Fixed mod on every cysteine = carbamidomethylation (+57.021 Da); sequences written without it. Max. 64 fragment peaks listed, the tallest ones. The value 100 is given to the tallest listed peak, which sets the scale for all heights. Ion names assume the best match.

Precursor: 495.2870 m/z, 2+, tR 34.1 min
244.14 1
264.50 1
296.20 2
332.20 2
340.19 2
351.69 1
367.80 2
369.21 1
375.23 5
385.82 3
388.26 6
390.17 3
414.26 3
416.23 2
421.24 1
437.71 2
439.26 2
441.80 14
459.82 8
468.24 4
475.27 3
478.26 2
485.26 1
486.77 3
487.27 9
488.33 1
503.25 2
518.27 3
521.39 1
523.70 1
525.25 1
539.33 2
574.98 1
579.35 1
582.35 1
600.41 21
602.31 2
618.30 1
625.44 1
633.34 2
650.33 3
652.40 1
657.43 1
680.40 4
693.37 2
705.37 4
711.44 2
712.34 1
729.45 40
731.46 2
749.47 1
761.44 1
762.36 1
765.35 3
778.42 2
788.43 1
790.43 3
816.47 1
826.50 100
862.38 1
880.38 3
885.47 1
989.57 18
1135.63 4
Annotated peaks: 388.26 -> y4, 600.41 -> y6 +LV, 729.45 -> y7 +E, 826.50 -> y8 +P, 390.17 -> b3 +YPE, 503.25 -> b4 +L, 602.31 -> b5 +V, 711.44 -> y7-H2O, 486.77 -> p-NH3++, 989.57 -> p, 340.19 -> int(PEL), 439.26 -> int(PELV)
Candidates, best first:
#1 YPELVAGIK [0.99]
PTMs: none
Formula: C47H76N10O13
Theoretical neutral mass: 988.5593 Da
Backbone bonds with an ion: 5 of 8
Precursor neutral mass: 988.559 Da
Residues whose order the peaks leave open: A6-K9

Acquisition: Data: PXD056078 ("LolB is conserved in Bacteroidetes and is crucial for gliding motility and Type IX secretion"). The sample was obtained from Flavobacterium johnsoniae. Protease used: trypsin. Data acquired on timsTOF Pro.